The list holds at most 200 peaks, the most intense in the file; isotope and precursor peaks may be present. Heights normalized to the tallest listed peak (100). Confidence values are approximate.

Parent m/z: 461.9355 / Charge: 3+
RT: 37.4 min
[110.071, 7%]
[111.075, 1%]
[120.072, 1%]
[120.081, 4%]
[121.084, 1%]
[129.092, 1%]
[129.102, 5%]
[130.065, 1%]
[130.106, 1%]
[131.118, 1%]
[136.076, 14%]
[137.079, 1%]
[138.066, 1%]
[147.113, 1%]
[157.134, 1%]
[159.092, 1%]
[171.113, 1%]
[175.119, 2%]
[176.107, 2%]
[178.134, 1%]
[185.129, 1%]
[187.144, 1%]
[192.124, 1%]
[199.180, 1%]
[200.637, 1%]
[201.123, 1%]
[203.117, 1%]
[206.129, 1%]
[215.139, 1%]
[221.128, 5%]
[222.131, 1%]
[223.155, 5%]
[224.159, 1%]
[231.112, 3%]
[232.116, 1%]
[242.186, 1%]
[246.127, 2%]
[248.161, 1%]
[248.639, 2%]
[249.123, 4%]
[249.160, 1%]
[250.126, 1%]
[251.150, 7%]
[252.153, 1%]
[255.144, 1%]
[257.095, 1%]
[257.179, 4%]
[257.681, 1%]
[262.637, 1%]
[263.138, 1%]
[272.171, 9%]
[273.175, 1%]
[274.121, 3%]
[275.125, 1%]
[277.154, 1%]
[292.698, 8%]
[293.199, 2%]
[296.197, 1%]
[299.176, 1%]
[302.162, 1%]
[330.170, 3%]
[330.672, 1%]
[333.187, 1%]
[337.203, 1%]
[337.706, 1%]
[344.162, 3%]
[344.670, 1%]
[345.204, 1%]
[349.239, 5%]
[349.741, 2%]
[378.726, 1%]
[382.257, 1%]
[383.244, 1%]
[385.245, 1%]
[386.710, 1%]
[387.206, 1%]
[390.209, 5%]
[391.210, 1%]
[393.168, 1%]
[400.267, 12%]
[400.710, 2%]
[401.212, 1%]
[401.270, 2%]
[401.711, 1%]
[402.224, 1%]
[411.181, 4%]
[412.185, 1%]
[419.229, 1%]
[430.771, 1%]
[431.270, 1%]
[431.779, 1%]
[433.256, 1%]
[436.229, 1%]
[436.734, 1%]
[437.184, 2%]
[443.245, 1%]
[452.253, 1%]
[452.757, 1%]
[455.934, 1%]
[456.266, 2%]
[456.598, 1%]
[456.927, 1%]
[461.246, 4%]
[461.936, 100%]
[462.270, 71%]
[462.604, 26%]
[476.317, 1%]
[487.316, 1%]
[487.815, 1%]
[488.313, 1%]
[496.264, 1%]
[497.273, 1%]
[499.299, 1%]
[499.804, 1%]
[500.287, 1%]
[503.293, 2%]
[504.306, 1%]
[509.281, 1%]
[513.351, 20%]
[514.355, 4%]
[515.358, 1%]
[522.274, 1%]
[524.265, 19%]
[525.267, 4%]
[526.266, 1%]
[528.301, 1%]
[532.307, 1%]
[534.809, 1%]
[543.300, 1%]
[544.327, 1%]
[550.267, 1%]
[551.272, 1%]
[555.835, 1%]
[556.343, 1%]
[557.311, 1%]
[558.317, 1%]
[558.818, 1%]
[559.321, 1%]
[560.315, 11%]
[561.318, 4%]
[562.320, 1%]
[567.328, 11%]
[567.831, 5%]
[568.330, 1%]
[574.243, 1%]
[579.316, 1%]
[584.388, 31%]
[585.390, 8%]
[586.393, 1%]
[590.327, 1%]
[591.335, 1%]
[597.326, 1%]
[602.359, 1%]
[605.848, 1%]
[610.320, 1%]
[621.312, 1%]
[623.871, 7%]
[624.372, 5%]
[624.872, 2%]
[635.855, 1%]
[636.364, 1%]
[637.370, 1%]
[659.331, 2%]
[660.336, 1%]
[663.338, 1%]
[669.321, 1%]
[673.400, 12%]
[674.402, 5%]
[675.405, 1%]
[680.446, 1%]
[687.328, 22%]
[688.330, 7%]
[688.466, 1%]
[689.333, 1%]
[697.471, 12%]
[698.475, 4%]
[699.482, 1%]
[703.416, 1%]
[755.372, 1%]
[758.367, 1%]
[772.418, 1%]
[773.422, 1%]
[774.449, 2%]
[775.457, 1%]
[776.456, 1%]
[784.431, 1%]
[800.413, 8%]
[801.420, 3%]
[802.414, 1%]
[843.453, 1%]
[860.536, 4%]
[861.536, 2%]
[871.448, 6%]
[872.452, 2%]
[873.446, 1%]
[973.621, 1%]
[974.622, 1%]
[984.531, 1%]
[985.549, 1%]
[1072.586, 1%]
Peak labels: y1 at 175.119; y2 at 272.171; y3 at 400.267; y3++ at 200.637; y4 at 513.351; y4++ at 257.179; y5 at 584.388; y5++ at 292.698; y6 at 697.471; y6++ at 349.239; y7 at 860.536; y7++ at 430.771; y8 at 973.621; y8++ at 487.316; y9++ at 567.328; y10++ at 623.871; b2 at 251.150; b3 at 411.181; b4 at 524.265; b4++ at 262.637; b5 at 687.328; b6 at 800.413; b6++ at 400.710; b7 at 871.448; b7++ at 436.229; b8 at 984.531; y2-NH3 at 255.144; y3-H2O at 382.257; y3-NH3 at 383.244; y3-NH3++ at 192.124; y6-NH3 at 680.446; y9-NH3++ at 558.818; b3-H2O at 393.168; b5-H2O at 669.321; a2 at 223.155; a5 at 659.331; a6 at 772.418; a7 at 843.453; prec-H2O+++ at 455.934; prec+++ at 461.936; internal LA-CO at 157.134; internal LA at 185.129; internal LK at 242.186; internal LC(cam)-CO at 246.127; internal LY-CO at 249.160; internal LC(cam) at 274.121; internal LY at 277.154; internal LC(cam)L at 387.206; internal C(cam)LY at 437.184; internal LC(cam)LY at 550.267; H immonium at 110.071; Y immonium at 136.076; H immonium M+1 at 111.075; Y immonium M+1 at 137.079; a2 M+1 at 224.159; b2 M+1 at 252.153; y4++ M+1 at 257.681; b4++ M+1 at 263.138; y2 M+1 at 273.175; internal LC(cam) M+1 at 275.125; y5++ M+1 at 293.199; y6++ M+1 at 349.741; b6++ M+1 at 401.212; y3 M+1 at 401.270; b6++ M+2 at 401.711; b3 M+1 at 412.185; y7++ M+1 at 431.270; b7++ M+1 at 436.734; prec-H2O+++ M+1 at 456.266; prec-H2O+++ M+2 at 456.598; prec+++ M+1 at 462.270; prec+++ M+2 at 462.604; y8++ M+1 at 487.815; y8++ M+2 at 488.313; y4 M+1 at 514.355; y4 M+2 at 515.358; b4 M+1 at 525.267; b4 M+2 at 526.266; internal LC(cam)LY M+1 at 551.272; y9-NH3++ M+1 at 559.321; y9++ M+1 at 567.831; y9++ M+2 at 568.330; y5 M+1 at 585.390; y5 M+2 at 586.393; y10++ M+1 at 624.372; y10++ M+2 at 624.872; a5 M+1 at 660.336; b5 M+1 at 688.330; b5 M+2 at 689.333; y6 M+1 at 698.475; y6 M+2 at 699.482; a6 M+1 at 773.422; b6 M+1 at 801.420; y7 M+1 at 861.536; b7 M+1 at 872.452; y8 M+1 at 974.622
Shortlist:
* HLC(cam)LYLALKPR | 99%
Modifications: carbamidomethylation on C3 | Theoretical neutral mass: 1382.7857 Da | Matched intensity: 81%

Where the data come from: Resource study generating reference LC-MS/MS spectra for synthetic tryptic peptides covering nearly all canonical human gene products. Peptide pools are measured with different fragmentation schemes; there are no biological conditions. Sample conditions: run type: standard. Frag. method: HCD. Source: synthetic peptides.